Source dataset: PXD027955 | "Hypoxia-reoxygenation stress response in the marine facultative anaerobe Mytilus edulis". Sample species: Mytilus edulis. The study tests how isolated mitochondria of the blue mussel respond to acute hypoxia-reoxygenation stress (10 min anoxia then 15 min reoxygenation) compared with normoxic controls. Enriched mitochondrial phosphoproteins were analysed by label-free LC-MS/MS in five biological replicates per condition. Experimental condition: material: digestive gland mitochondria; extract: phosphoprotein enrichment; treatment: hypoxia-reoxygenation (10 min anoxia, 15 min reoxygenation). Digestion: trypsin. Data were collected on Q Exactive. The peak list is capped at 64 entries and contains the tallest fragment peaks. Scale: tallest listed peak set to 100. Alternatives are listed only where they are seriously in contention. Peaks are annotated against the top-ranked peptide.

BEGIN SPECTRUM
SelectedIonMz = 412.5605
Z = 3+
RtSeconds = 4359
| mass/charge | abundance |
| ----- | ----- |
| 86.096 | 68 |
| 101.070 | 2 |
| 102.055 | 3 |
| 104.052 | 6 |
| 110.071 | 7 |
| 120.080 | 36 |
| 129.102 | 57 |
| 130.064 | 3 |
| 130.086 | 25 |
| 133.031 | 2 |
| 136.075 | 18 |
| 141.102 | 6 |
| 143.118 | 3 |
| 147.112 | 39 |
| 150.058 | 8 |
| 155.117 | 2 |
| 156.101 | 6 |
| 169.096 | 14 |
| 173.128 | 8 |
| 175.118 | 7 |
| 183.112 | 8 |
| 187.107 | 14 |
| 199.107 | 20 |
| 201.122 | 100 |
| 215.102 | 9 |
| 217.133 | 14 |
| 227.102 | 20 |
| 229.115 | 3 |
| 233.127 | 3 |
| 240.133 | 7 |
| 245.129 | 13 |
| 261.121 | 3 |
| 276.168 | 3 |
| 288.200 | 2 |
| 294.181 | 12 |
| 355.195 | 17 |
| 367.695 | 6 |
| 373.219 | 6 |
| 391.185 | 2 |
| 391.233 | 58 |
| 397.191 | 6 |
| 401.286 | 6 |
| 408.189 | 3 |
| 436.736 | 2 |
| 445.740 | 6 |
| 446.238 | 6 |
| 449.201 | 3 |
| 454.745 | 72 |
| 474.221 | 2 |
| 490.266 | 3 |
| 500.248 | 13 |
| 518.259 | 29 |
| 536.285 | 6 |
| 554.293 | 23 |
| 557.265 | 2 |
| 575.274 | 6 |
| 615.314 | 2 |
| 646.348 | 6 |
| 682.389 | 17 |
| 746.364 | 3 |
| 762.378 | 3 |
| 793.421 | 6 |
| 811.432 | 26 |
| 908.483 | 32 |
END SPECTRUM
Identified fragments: 201.122: DL-CO internal | 454.745: y7++ | 86.096: immonium L/I | 391.233: y3 | 129.102: y1-H2O | 147.112: y1 | 120.080: immonium F | 908.483: y7 | 518.259: PEKY internal | 811.432: y6 | 130.086: y1-NH3 | 227.102: PE internal | 199.107: PE-CO internal | 136.075: immonium Y | 355.195: PEK internal | 217.133: PF-CO internal | 187.107: a2 | 245.129: PF internal | 294.181: y2 | 215.102: b2 | 793.421: y6-H2O | 446.238: y7-H2O++ iso1 | 445.740: y7-H2O++ | 536.285: y4-H2O | 373.219: y3-H2O | 261.121: YP internal | 102.055: immonium E | 276.168: y2-H2O | 762.378: PEKYPF internal | 408.189: YPF internal | 229.115: DL internal | 233.127: YP-CO internal | 615.314: PEKYP internal
Top candidate: VDLPEKYPFK
Match confidence: 0.99
Error: -0.1 ppm; Intensity explained: 79%; Cleavages seen: 6 of 9; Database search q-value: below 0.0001; Protein: Ubiquitin-conjugating enzyme E2 H (MEDL_35518, A0A8S3STM3); Location: 55-64; Species: Mytilus edulis; Order not shown by the fragments: V1-D2, E5-Y7